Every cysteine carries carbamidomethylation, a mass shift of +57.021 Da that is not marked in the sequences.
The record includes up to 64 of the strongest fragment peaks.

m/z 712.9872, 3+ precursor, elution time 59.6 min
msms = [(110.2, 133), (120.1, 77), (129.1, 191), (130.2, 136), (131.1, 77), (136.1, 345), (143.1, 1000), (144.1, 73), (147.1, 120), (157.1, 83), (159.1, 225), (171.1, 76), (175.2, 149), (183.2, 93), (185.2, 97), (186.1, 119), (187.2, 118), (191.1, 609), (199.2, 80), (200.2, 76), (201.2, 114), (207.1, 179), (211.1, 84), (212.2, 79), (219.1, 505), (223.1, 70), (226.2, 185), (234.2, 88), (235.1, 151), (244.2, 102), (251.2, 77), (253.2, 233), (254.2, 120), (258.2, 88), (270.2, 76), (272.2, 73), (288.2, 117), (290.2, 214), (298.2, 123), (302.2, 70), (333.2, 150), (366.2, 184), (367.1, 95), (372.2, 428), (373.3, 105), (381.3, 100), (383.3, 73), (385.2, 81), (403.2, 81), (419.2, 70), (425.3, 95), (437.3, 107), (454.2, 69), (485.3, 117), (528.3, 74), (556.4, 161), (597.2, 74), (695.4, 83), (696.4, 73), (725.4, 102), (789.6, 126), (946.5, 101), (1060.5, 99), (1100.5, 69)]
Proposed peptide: SMAYSDVTWQDCAHLPQK (0.90)
Theoretical neutral mass: 2135.9405 Da; Error: -0.3 ppm; Bond coverage: 5 of 17; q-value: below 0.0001; Protein match: Uncharacterized protein (SPN3US_0175, G5DER8); Position in protein: 36-53; Protein's organism: Salmonella phage
Peak identities:
* 147.1 = y1
* 372.2 = y3
* 485.3 = y4
* 219.1 = b2
* 290.2 = b3
* 129.1 = y1-H2O
* 258.2 = y2-NH3
* 272.2 = b3-H2O
* 191.1 = a2
* 110.2 = immonium H
* 136.1 = immonium Y
* 159.1 = immonium W
* 373.3 = y3 isotope

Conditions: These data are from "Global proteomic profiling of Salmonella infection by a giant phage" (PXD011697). Taxon: Salmonella phage SPN3US. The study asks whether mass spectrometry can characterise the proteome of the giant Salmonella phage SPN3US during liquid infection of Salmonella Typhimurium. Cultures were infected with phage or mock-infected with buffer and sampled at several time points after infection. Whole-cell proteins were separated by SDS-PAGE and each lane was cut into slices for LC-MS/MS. Conditions of this sample: material: cells; medium: M9CA medium with glucose. Cleaved with trypsin. Run on Orbitrap Fusion Lumos. The fragment scans are low resolution (about ±0.5 m/z).